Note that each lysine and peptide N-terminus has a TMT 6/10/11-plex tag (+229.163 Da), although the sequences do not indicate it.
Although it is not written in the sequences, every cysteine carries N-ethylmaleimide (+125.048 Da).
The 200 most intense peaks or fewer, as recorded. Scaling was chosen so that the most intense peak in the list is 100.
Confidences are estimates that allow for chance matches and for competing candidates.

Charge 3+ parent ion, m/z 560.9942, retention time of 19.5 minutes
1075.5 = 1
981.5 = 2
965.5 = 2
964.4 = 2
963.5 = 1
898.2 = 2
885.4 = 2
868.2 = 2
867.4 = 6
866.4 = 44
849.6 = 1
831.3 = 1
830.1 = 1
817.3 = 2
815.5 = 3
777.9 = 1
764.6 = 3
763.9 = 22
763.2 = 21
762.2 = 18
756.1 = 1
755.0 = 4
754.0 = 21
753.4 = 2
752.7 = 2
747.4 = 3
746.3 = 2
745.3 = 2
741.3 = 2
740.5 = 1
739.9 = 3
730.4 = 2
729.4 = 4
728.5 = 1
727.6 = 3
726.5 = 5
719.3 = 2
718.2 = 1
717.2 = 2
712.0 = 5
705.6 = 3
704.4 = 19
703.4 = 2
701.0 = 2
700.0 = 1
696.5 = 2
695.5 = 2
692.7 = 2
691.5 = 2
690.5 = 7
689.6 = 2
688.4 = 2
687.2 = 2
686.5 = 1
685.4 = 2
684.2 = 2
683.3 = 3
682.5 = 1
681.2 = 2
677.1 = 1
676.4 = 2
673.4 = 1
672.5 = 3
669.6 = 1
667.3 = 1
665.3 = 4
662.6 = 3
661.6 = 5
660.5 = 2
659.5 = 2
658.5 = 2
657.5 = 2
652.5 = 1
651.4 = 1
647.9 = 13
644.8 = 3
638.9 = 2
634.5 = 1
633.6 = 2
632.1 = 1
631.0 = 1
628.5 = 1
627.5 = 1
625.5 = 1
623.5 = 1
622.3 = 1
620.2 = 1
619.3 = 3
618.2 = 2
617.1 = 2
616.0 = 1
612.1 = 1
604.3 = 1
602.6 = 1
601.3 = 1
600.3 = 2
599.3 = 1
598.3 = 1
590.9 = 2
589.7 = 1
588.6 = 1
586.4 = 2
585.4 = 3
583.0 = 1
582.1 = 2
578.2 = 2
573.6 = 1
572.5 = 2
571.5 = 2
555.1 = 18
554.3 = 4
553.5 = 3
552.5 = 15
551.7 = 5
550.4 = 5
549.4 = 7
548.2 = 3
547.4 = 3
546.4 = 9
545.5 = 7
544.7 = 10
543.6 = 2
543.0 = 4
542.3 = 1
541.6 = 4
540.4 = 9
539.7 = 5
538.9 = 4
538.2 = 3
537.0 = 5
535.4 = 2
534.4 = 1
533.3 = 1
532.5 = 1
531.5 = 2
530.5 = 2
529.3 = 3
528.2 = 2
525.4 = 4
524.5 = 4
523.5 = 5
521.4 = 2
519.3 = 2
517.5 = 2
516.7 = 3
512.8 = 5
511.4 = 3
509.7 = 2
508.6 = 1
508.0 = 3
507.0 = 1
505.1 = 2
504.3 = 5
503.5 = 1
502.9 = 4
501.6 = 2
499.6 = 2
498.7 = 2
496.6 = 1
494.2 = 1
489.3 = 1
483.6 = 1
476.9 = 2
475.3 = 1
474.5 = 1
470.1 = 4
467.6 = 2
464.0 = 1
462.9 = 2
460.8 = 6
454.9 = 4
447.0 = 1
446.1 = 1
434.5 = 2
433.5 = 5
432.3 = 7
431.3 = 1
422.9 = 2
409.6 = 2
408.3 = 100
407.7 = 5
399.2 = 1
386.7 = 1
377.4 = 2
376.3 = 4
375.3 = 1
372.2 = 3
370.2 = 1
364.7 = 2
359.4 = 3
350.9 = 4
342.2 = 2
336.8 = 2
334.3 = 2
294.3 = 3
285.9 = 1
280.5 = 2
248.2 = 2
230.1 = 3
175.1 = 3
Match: KLDHCNIVR (very strong)
Modified residues: only the fixed ones
Precursor mass error: +3.6 ppm
Matched intensity: 32%
Cleavages seen: 6 of 8
Stretches of unproven order: K1-L2, C5-N6
Identified fragments: 408.3: b3(2+); 866.4: y6; 754.0: b8(2+); 704.4: b7(2+); 555.1: precursor-H2O(3+); 647.9: b6(2+); 867.4: y6 13C; 729.4: y5; 815.5: b3; 672.5: a2; 175.1: y1; 981.5: y7; 730.4: y5 13C

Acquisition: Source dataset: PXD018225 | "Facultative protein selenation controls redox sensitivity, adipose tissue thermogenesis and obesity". The sample was obtained from Mus musculus. The digesting enzyme was trypsin. Instrument: LTQ Orbitrap Velos, CID. Expect fragment mass errors of up to 0.5 m/z.